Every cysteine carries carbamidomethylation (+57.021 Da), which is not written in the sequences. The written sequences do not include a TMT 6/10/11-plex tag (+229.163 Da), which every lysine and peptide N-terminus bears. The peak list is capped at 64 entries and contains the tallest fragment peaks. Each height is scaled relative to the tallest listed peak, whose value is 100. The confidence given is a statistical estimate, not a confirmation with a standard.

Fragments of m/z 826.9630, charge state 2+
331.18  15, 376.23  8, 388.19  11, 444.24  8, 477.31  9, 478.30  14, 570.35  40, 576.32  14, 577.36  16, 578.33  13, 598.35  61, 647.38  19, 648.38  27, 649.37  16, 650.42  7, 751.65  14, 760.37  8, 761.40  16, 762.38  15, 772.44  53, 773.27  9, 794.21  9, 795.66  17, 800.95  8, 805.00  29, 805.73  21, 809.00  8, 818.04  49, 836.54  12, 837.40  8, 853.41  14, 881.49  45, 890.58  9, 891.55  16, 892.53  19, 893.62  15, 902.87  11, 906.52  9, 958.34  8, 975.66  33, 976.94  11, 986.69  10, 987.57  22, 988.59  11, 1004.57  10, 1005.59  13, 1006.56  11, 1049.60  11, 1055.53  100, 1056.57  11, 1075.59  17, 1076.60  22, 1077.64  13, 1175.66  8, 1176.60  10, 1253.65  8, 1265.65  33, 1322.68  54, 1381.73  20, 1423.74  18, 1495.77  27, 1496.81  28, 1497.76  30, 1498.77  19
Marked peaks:
  772.44 y7
  958.34 y8
  1055.53 y9
  1265.65 y11
  1322.68 y12
  331.18 b1
  388.19 b2
  598.35 b4
  881.49 b6
  1049.60 b8
  1253.65 b10
  1381.73 b11
  570.35 a4
  818.04 prec-H2O²⁺
  773.27 y7 iso1
  1056.57 y9 iso1
Possible identities:
1. TGPLPWPAGFQPR: confident
Monoisotopic mass: 1651.9038 Da
Precursor mass error: +4.7 ppm
Bond coverage: 8 of 12
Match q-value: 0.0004
Source protein: Lethal(2) giant larvae protein homolog 1 (LLGL1, Q15334)
Protein positions: 578-590

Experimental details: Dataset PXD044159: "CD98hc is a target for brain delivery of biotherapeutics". The sample was obtained from Homo sapiens. The protease used was trypsin. Fragment spectra were generated by CID and measured on Orbitrap Fusion. Fragments were measured at unit resolution, so match them within 0.5 m/z.